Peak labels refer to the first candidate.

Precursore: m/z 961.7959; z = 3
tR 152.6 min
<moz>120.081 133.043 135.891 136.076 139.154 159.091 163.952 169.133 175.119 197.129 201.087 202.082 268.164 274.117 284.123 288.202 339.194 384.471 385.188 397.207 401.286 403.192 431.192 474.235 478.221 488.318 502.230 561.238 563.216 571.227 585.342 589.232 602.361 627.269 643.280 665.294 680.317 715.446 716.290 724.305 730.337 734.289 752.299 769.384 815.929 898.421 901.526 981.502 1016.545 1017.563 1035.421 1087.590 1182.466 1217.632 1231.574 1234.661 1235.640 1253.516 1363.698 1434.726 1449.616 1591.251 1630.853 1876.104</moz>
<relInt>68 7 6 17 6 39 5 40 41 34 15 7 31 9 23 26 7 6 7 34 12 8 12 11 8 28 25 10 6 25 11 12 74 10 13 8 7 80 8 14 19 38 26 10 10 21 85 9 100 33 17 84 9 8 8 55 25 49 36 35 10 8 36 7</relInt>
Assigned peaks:
y1 +R: 175.119
y2 +I: 288.202
y3 +I: 401.286
y4 +S: 488.318
y5 +N: 602.361
y6 +I: 715.446
y7 +W: 901.526
y8 +D: 1016.545
y9 +A: 1087.590
y10 +F: 1234.661
y11 +E: 1363.698
y12 +A: 1434.726
y14 +PV: 1630.853
y14++: 815.929
b7: 589.232
b8 +Y: 752.299
b11 +PDA: 1035.421
b12 +F: 1182.466
b13 +A: 1253.516
y5-NH3: 585.342
y10-NH3: 1217.632
b7-H2O: 571.227
b8-H2O: 734.289
a8: 724.305
internal PV-CO: 169.133
internal PV: 197.129
internal AE: 201.087
internal NS: 202.082
internal APV: 268.164
internal PDA: 284.123
internal PVAE: 397.207
internal PDAF: 431.192
internal PDAFA: 502.230
imm(F): 120.081
imm(C(cam)): 133.043
imm(Y): 136.076
imm(W): 159.091
Top candidate: GGC(cam)GSGLYPDAFAPVAEFADWINSIIR 0.99
Calculated mass: 2882.3698 Da | Precursor error: -1.3 ppm | Intensity explained: 82% | Cleavages seen: 17 of 26 | Protein: Neutrophil elastase (Elane, Q3UP87) | Protein's organism: Mus musculus | Measured neutral mass: 2882.366 Da | Residues whose order the peaks leave open: G1-L7, P9-A11, P14-V15

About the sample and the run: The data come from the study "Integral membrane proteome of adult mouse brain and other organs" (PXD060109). Source organism: Mus musculus. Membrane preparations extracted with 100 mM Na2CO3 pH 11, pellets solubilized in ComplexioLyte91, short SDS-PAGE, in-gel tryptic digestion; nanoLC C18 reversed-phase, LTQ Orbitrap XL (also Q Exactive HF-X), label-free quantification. Conditions of this sample: genotype: wild type; material: spleen; extract: integral membrane fraction (carbonate-extracted); time: adult. The peptides come from proteins digested with trypsin.